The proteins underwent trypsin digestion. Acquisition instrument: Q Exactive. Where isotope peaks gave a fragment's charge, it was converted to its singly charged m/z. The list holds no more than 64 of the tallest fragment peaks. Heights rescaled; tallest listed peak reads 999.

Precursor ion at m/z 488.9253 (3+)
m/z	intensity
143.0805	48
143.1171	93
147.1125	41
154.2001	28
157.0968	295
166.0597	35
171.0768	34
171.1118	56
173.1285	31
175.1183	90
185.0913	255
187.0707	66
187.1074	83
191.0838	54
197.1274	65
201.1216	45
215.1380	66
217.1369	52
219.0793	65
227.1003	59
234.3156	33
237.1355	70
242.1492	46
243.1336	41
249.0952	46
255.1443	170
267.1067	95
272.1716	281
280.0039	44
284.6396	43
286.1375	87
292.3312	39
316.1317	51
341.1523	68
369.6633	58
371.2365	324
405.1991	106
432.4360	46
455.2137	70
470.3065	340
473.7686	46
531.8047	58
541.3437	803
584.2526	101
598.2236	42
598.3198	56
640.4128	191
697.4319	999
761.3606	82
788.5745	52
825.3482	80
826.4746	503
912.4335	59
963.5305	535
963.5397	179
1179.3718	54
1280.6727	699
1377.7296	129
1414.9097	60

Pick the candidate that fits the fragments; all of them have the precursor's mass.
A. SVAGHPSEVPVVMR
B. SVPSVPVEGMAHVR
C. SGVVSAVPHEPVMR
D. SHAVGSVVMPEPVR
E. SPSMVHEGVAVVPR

(E)
b and y ions that find a matching peak: 3 for A, 3 for B, 2 for C, 3 for D and 14 for E.

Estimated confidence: 99%
Fragment ions: internal-VA-CO = 143.1171, a2 = 157.0968, internal-VA = 171.1118, y1 = 175.1183, b2 = 185.0913, internal-EG = 187.0707, internal-SM-CO = 191.0838, internal-VP = 197.1274, internal-SM = 219.0793, internal-VH = 237.1355, internal-HE-H2O = 249.0952, y2-NH3 = 255.1443, internal-HE = 267.1067, y2 = 272.1716, internal-EGV = 286.1375, internal-PSM = 316.1317, y3 = 371.2365, y4 = 470.3065, y10++ = 531.8047, y5 = 541.3437, y6 = 640.4128, y7 = 697.4319, b8 = 825.3482, y8 = 826.4746, y9 = 963.5397, y12 = 1280.6727, y13 = 1377.7296